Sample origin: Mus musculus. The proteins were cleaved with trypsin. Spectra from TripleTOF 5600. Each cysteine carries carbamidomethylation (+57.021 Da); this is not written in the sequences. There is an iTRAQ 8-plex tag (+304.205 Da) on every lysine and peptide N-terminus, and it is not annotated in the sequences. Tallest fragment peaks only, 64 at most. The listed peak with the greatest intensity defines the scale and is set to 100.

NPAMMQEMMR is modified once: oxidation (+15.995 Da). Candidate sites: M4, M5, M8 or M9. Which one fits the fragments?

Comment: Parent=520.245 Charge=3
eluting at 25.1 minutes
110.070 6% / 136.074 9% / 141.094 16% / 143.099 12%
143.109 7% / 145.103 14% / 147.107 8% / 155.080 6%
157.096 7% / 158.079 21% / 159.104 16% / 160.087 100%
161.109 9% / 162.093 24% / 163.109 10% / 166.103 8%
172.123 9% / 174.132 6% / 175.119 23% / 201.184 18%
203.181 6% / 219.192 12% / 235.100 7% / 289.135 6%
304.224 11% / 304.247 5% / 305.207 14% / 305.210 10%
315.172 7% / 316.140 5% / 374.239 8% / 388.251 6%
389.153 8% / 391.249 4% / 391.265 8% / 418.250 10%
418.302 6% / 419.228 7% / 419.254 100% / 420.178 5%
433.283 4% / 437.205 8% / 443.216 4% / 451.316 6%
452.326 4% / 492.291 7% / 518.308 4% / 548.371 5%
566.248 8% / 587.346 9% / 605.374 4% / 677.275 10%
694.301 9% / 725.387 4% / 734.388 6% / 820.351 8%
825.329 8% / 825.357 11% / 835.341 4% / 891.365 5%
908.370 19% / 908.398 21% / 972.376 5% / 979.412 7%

The modified site is M4, giving NPAM[+15.9949]MQEMMR. M4 fits b4+ at 734.388 and y6+ at 825.329; the alternative, M5, fails to. y4+ at 566.248, y5+ at 694.301 and y6+ at 825.329: consistent with M4, not with M8. M4 accounts for y4+ at 566.248, y5+ at 694.301 and y6+ at 825.329, which M9 cannot do.

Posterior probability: 90%
Not ruled out: NPAMM[+15.9949]QEMMR (5%)
Assigned peaks for the leading candidate: 175.12 is y1+; 437.21 is y3+; 566.25 is y4+; 694.30 is y5+; 825.33 is y6+; 972.38 is y7+; 419.25 is b1+; 587.35 is b3+; 734.39 is b4+; 289.14 is y2-NH3+; 420.18 is y3-NH3+; 677.28 is y5-NH3+; 979.41 is y8-CH4SO+; 391.27 is a1+; 305.21 is cleaved tag